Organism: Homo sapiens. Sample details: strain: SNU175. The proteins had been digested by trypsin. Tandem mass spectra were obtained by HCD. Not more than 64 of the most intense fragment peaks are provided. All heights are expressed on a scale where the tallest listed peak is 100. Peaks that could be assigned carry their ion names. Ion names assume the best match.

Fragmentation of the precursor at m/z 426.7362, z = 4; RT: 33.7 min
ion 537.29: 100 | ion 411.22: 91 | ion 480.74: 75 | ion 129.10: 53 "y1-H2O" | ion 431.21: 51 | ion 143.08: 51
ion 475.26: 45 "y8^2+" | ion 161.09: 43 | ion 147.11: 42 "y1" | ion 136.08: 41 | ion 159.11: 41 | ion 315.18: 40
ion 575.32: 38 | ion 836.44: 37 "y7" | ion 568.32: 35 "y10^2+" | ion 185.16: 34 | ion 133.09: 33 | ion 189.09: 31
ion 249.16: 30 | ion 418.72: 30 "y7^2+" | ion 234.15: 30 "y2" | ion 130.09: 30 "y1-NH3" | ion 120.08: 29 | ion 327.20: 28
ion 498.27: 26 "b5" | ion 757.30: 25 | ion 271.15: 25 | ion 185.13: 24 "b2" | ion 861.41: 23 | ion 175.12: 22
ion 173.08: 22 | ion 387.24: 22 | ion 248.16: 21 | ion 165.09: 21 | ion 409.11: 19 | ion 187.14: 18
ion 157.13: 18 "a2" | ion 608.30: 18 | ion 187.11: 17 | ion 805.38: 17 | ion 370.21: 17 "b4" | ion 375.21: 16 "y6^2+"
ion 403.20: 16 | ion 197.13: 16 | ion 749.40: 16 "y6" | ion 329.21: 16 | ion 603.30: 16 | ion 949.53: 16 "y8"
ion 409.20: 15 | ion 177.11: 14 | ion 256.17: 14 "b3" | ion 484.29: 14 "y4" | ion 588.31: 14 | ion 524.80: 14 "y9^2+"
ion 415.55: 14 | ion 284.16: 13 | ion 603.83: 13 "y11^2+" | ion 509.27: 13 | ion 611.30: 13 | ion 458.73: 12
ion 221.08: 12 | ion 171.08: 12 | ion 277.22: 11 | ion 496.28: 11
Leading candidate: IAANQASVISHQHLSK 99%
Mods: none; Molecular formula: C73H122N24O23; Monoisotopic mass: 1702.9115 Da; Error: +2.5 ppm; Bonds covered: 12 of 15; Species: Homo sapiens; Residues whose order the peaks leave open: I1-A2, H11-Q12, H13-L14